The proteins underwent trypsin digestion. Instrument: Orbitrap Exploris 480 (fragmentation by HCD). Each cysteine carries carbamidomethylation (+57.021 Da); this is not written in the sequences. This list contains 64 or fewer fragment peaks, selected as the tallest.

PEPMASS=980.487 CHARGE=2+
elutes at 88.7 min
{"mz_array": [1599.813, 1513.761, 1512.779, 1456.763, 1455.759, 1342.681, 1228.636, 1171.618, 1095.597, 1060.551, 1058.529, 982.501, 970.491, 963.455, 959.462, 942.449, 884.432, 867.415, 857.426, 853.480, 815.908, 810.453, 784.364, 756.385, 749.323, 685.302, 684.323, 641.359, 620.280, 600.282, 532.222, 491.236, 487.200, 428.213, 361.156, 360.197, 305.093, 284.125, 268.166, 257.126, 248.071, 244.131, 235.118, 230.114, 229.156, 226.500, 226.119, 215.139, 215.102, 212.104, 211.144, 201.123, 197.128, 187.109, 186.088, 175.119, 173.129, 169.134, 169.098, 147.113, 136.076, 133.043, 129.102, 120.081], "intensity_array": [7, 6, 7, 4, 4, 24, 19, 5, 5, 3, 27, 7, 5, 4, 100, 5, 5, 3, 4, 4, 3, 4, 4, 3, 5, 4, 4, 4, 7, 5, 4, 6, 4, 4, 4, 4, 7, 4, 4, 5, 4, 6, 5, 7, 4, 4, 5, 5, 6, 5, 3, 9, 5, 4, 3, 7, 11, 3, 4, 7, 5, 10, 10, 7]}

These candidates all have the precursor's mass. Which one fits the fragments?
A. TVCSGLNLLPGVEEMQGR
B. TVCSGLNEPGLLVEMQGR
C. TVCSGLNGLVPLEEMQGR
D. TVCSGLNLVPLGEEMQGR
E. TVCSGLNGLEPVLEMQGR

The answer is C.

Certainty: confident
Peak labels: y1 (175.119), y3 (360.197), y4 (491.236), y5 (620.280), y6 (749.323), y8 (959.462), y9 (1058.529), y10 (1171.618), y11 (1228.636), y12 (1342.681), y13 (1455.759), y14 (1512.779), y15 (1599.813), b2 (201.123), b3 (361.156), b5-H2O (487.200), b6-H2O (600.282), b9-H2O (884.432), a2 (173.129), int. VP-CO (169.134), int. QG (186.088), int. VP (197.128), int. PL (211.144), int. CS (248.071), int. CSG (305.093), immonium C(cam) (133.043), y13 13C (1456.763)